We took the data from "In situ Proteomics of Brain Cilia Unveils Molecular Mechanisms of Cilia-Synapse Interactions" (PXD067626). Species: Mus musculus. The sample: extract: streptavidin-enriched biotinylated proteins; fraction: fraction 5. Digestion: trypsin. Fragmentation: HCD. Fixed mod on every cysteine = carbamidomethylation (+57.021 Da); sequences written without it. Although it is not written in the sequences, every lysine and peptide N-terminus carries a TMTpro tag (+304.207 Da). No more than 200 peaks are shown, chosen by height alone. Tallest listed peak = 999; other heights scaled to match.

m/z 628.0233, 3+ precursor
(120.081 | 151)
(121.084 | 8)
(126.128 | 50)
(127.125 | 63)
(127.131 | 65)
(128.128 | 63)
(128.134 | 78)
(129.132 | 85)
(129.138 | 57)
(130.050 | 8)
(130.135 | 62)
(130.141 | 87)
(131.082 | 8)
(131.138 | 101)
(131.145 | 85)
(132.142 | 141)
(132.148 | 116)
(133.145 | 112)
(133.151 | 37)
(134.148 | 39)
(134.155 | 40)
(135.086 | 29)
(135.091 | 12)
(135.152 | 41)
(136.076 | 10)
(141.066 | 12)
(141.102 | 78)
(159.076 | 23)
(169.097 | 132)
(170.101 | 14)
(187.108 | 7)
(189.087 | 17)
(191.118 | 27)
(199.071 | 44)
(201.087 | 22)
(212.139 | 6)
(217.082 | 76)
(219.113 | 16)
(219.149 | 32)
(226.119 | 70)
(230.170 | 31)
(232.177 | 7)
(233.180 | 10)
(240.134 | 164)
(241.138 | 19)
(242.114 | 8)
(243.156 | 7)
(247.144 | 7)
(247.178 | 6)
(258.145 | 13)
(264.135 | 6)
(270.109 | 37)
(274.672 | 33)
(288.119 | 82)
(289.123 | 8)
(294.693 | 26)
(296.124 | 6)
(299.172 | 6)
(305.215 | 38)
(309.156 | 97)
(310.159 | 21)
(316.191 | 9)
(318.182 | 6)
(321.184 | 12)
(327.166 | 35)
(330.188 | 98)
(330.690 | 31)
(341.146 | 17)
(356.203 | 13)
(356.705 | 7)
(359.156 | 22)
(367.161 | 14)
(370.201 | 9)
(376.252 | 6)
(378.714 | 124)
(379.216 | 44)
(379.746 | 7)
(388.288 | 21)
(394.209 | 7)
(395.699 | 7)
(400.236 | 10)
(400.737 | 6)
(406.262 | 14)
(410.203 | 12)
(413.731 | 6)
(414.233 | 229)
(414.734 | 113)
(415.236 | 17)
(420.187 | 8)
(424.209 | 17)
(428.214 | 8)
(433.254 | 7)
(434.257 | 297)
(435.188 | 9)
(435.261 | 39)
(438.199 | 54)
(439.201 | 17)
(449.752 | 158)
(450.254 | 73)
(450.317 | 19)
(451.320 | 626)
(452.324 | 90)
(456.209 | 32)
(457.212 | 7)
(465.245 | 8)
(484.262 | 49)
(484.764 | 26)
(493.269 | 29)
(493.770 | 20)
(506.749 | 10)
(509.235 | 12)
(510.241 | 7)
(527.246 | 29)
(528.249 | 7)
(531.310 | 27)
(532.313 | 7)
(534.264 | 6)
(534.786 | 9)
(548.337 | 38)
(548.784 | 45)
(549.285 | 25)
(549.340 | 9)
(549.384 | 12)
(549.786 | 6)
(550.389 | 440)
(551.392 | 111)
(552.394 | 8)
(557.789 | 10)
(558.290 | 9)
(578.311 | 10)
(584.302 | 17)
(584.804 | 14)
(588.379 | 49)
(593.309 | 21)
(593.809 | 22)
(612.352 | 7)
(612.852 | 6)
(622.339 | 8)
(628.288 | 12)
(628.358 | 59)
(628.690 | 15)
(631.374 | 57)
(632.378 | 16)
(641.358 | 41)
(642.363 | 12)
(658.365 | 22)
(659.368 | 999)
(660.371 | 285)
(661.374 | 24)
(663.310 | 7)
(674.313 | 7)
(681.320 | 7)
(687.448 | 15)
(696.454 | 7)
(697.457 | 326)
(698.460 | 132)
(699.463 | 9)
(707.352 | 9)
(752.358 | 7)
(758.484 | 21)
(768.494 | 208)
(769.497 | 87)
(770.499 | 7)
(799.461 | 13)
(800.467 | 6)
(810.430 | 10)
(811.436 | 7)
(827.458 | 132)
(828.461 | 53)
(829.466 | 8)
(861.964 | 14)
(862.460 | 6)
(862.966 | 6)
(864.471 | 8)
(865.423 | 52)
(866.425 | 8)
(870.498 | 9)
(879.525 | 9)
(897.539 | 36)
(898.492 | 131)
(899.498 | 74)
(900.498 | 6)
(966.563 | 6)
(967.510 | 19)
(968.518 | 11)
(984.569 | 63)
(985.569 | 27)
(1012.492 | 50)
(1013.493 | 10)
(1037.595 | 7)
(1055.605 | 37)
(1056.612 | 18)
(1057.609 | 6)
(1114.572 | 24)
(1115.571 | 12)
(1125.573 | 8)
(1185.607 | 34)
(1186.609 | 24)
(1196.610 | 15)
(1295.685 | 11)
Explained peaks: 451.320: y1; 550.389: y2; 697.457: y3; 768.494: y4; 897.539: y5; 984.569: y6; 1055.605: y7; 612.352: y9^2+; 434.257: b1; 531.310: b2; 659.368: b3; 827.458: b5; 898.492: b6; 1114.572: b8; 1185.607: b9; 879.525: y5-H2O; 966.563: y6-H2O; 1037.595: y7-H2O; 641.358: b3-H2O; 810.430: b5-NH3; 967.510: b7-H2O; 406.262: a1; 631.374: a3; 799.461: a5; 870.498: a6; 131.082: internal AS-CO; 141.066: internal AS-H2O; 141.102: internal PA-CO; 159.076: internal AS; 169.097: internal PA; 189.087: internal SE-CO; 191.118: internal AF-CO; 199.071: internal SE-H2O; 201.087: internal EA; 217.082: internal SE; 219.113: internal AF; 219.149: internal FV-CO; 226.119: internal PQ; 240.134: internal PAA; 247.144: internal FV; 270.109: internal ASE-H2O; 288.119: internal ASE; 318.182: internal AFV; 327.166: internal PAAS; 359.156: internal AASE; 394.209: internal PQPA; 435.188: internal SEAF; 456.209: internal PAASE; 465.245: internal PQPAA; 527.246: internal PAASEA; 120.081: imm F; 305.215: intact tag; 126.128: reporter; 127.125: reporter; 127.131: reporter; 128.128: reporter; 128.134: reporter; 129.132: reporter; 129.138: reporter; 130.135: reporter; 130.141: reporter; 131.138: reporter; 131.145: reporter; 132.142: reporter; 132.148: reporter; 133.145: reporter; 133.151: reporter; 134.148: reporter; 134.155: reporter; 135.152: reporter; 121.084: imm F M+1; 170.101: internal PA M+1; 241.138: internal PAA M+1; 289.123: internal ASE M+1; 435.261: b1 M+1; 452.324: y1 M+1; 457.212: internal PAASE M+1; 528.249: internal PAASEA M+1; 532.313: b2 M+1; 551.392: y2 M+1; 552.394: y2 M+2; 612.852: y9^2+ M+1; 632.378: a3 M+1; 642.363: b3-H2O M+1; 660.371: b3 M+1; 661.374: b3 M+2; 698.460: y3 M+1; 699.463: y3 M+2; 769.497: y4 M+1; 770.499: y4 M+2; 800.467: a5 M+1; 811.436: b5-NH3 M+1; 828.461: b5 M+1; 829.466: b5 M+2; 899.498: b6 M+1; 900.498: b6 M+2; 968.518: b7-H2O M+1; 985.569: y6 M+1; 1056.612: y7 M+1; 1057.609: y7 M+2; 1115.571: b8 M+1; 1186.609: b9 M+1
Putative IDs: {"EPQPAASEAFVK": 0.99}
Molecular formula: C73[13C]14H138N16[15N]4O25 | Theoretical neutral mass: 1881.0493 Da | Precursor error: -0.7 ppm | Explained intensity: 75% | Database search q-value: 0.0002 | Observed mass: 1881.048 Da